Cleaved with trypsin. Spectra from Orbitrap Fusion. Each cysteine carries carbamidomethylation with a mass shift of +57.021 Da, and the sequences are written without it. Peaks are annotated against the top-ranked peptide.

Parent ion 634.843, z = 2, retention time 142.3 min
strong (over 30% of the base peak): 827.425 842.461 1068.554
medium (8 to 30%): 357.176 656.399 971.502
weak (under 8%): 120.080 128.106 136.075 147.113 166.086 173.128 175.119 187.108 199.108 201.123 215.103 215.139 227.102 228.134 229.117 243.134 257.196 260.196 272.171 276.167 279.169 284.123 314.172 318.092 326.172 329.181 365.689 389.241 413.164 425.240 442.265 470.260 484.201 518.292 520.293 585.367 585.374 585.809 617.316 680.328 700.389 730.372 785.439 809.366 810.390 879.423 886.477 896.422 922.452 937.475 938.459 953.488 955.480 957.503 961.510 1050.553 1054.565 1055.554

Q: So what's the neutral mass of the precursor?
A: Neutral mass = 2 × (m/z − 1.00728) = 1267.671 Da.

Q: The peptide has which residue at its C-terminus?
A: K (lysine).

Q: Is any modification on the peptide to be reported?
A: None.

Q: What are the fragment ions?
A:
- 147.113: y1 +K
- 260.196: y2 +L
- 389.241: y3 +E
- 656.399: y6 +APV
- 785.439: y7 +E
- 842.461: y8 +G
- 971.502: y9 +E
- 1068.554: y10 +P
- 201.123: b2 +VT
- 953.488: y9-H2O
- 1050.553: y10-H2O
- 173.128: a2
- 199.108: internal TP
- 215.139: internal EL-CO
- 227.102: internal PE
- 229.117: internal VE
- 243.134: internal EL
- 284.123: internal PEG
- 326.172: internal PVE
- 413.164: internal PEGE
- 484.201: internal PEGEA

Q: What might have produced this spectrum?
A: VTPEGEAPVELK (prob. 99%)

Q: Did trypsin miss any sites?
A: Missed cleavages: none.

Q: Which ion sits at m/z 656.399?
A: Assignment for m/z 656.399: y6, i.e. the last 6 residues (APVELK), charge 1+.

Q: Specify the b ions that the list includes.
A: b2.